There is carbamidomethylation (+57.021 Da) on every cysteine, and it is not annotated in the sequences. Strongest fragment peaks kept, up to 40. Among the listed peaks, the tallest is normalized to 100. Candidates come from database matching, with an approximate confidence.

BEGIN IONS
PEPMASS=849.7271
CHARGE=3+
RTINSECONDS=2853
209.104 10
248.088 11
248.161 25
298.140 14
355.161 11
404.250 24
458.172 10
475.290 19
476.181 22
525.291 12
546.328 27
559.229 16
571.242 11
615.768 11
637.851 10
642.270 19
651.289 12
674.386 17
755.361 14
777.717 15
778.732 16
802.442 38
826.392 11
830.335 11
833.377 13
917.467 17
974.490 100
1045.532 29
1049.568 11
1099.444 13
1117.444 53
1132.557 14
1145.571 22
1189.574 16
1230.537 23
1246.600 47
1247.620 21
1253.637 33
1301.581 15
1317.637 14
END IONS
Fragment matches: 974.490 is y11, 1117.444 is b10, 1246.600 is y15, 802.442 is y9, 1045.532 is y12, 546.328 is y6, 248.161 is y2, 404.250 is y4, 1230.537 is b11, 476.181 is b4, 642.270 is int. PEQSEA, 475.290 is y5, 917.467 is y10, 674.386 is y7, 1189.574 is y14, 1301.581 is b12, 1317.637 is y16, 298.140 is b3-H2O, 1132.557 is y13, 1099.444 is b10-H2O, 830.335 is b7, 355.161 is int. PEQ, 458.172 is b4-H2O
Sequence: N(+0.98)TVCPEQSEALAGGSAGDGAQAAGVTK [very high, 99%]
PTMs: deamidation on N1; Mass error: +1.6 ppm; Backbone bonds with an ion: 16 of 26; Protein match: Zinc finger protein 687 (ZNF687, Q8N1G0); Protein positions: 88-114; Measured neutral mass: 2546.159 Da; Residues the ladder does not order: N1-C4, P5-Q7, S8-A10, G19-A20, G24-V25, T26-K27

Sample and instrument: Taxon: Homo sapiens. Experimental condition: strain: U2OS; treatment: hydroxyurea; time: 24 h; extract: His10-SUMO-2 conjugate purification (denaturing). Protease: trypsin. The fragmentation method was HCD.